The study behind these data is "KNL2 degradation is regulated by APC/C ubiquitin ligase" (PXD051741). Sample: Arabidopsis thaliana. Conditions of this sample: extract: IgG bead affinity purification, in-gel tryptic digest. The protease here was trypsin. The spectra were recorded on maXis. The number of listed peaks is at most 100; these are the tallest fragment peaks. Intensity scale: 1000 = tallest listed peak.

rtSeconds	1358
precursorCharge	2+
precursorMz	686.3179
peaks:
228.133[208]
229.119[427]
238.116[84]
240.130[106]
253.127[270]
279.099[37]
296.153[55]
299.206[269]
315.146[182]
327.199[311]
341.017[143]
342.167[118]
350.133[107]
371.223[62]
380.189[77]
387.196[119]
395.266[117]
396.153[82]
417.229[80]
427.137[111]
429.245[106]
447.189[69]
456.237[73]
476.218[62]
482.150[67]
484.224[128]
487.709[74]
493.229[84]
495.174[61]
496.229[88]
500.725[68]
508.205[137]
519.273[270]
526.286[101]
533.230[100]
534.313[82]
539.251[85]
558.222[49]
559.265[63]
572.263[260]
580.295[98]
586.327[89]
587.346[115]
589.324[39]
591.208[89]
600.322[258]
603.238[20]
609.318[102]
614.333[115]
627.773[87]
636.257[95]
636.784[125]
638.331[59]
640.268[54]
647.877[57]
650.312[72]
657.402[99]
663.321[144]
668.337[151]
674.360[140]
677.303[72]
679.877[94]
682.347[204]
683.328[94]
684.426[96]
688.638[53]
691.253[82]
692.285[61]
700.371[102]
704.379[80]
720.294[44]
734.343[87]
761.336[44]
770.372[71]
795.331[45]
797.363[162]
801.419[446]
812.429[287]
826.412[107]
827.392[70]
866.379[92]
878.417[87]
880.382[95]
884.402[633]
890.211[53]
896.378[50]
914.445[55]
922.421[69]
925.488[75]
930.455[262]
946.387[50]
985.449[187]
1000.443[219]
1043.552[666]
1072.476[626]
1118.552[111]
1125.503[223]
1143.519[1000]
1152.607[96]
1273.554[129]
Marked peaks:
  229.119 b2
  484.224 y8-18^2
  493.229 y8^2
  519.273 y4
  572.263 y10^2
  627.773 y11-18^2
  636.784 y11^2
  682.347 y5
  797.363 y6
  884.402 y7
  985.449 y8
  1072.476 y9
  1125.503 y10-18
  1143.519 y10
Putative IDs:
* VEASTSDYDKEK - 99%
Mods: none; Molecular formula: C57H90N14O25; Error: +0.8 ppm; Backbone bonds with an ion: 8 of 11; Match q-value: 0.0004; Termini: one end was not made by the enzyme